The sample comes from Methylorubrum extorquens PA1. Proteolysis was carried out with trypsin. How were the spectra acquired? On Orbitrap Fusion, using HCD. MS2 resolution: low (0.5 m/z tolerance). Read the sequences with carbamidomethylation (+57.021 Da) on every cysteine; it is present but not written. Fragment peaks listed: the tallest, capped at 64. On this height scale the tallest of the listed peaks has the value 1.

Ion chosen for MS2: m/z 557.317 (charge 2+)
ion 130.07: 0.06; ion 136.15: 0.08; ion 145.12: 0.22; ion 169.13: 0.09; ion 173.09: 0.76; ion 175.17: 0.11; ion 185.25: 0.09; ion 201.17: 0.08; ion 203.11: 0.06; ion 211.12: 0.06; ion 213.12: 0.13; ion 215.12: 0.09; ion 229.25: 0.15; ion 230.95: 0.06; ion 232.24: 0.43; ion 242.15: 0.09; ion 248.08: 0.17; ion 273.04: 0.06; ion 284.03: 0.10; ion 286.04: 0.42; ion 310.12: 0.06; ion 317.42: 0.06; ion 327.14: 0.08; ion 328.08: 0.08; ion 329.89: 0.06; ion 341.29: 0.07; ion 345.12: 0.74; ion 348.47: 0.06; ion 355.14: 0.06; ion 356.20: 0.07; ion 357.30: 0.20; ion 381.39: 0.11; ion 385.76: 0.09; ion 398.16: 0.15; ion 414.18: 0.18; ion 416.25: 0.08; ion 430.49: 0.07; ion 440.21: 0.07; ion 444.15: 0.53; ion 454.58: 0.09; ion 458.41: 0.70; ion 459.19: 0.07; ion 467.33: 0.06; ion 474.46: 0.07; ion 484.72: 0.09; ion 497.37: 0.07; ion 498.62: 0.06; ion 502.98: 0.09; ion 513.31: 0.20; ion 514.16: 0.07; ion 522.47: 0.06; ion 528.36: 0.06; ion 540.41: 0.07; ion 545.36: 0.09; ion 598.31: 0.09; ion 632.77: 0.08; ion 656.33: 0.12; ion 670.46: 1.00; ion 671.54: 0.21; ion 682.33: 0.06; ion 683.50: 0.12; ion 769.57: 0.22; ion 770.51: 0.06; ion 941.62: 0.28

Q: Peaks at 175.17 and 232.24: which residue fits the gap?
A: The spacing of 57.07 matches glycine (G), whose residue mass is 57.02.

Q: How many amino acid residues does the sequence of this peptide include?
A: The peptide has 10 residues.

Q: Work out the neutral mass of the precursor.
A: 1112.619 Da; that is (m/z − 1.00728) times 2.

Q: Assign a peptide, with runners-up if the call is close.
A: [+43.0058]-EGDVLVLIGR - probable, 90%

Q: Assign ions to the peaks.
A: 175.17 [y1], 232.24 [y2], 458.41 [y4], 670.46 [y6], 769.57 [y7], 385.76 [y7^2], 941.62 [y9], 173.09 [b1], 345.12 [b3], 444.15 [b4], 656.33 [b6], 215.12 [y2-NH3], 540.41 [y5-NH3], 213.12 [b2-NH3], 327.14 [b3-H2O], 145.12 [a1], 416.25 [a4], 671.54 [y6 13C], 770.51 [y7 13C]

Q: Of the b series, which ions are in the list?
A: b1, b3, b4 and b6.

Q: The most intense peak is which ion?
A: m/z 670.46 is identified as y6, representing the last 6 residues (LVLIGR), charge 1+.

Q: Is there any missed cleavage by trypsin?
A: There are none.